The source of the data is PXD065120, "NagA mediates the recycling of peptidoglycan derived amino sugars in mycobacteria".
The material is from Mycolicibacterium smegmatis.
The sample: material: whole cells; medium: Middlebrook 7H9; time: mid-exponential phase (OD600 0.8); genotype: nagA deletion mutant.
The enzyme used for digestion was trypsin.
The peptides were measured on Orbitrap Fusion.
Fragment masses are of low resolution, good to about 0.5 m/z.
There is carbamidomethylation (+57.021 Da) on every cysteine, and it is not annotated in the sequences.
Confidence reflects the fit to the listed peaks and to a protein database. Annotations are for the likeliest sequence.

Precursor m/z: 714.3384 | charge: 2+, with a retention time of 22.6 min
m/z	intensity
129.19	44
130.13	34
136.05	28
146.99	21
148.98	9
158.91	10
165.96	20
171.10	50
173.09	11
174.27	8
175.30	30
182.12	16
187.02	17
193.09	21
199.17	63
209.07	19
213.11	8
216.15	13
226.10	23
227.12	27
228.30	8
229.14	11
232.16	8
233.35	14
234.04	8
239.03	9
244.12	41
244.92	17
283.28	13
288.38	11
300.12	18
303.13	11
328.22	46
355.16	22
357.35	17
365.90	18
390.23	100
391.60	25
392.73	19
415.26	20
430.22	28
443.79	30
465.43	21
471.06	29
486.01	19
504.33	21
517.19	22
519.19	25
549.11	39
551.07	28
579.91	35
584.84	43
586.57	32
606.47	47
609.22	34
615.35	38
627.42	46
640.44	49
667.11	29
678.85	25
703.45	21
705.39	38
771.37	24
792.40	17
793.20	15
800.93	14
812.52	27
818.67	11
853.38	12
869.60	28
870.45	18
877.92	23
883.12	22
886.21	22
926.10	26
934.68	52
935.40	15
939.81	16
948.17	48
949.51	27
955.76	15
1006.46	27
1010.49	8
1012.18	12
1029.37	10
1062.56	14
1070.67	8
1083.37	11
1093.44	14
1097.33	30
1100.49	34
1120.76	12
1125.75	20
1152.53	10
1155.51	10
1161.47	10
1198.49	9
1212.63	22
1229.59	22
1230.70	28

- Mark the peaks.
  232.16 y(2) +GR
303.13 y(3) +A
390.23 y(4) +S
640.44 y(6) +LH
1029.37 y(9) +CND
1100.49 y(10) +A
1229.59 y(11) +E
615.35 y(11)^2
199.17 b(2) +VV
328.22 b(3) +E
627.42 b(12)^2
171.10 a(2)
300.12 a(3)
705.39 prec-H2O^2

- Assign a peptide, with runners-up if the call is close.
  VVEACNDLHSAGR - almost certain

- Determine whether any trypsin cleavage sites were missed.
  None were missed.